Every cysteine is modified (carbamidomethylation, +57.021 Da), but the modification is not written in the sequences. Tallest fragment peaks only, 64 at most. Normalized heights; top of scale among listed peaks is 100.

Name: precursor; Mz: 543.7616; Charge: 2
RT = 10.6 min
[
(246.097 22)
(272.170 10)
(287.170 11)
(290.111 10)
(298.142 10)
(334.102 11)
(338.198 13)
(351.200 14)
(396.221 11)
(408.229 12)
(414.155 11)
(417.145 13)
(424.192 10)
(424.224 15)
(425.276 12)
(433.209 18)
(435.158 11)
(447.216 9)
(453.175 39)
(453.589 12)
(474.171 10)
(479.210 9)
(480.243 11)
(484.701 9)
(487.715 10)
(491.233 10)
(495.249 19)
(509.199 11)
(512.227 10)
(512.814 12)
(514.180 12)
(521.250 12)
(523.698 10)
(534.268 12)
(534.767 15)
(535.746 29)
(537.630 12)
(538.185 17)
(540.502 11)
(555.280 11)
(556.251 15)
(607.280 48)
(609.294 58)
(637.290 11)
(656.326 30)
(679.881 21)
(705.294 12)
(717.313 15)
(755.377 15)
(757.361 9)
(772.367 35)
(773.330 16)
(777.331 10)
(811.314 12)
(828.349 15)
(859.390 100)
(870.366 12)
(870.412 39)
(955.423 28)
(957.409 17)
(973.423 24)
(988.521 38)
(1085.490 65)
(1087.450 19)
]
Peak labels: 351.200 = y3 +FGK | 408.229 = y4 +G | 495.249 = y5 +S | 609.294 = y6 +N | 772.367 = y7 +Y | 859.390 = y8 +S | 973.423 = y9 +N | 955.423 = y9-H2O | 298.142 = b3-NH3 | 287.170 = a3 | 534.767 = p-H2O²⁺
Best match: LNSYNSGFGK
Confidence: high, 99%
Runners-up: nothing close
Formula: C48H71N13O16
Theoretical neutral mass: 1085.5142 Da
Error: -5.1 ppm
Intensity explained: 27%
Backbone bonds with an ion: 7 of 9
Protein match: Extracellular solute-binding protein family 5 (Amuc_1853, B2UN56)
Organism: Akkermansia muciniphila

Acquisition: Sample: Akkermansia muciniphila ATCC BAA-835. The sample: strain: ATCC BAA-835; treatment: monoculture; medium: BHI base medium; material: cell pellet; time: 24 h. Proteins were proteolysed with trypsin. Data acquired on timsTOF Pro.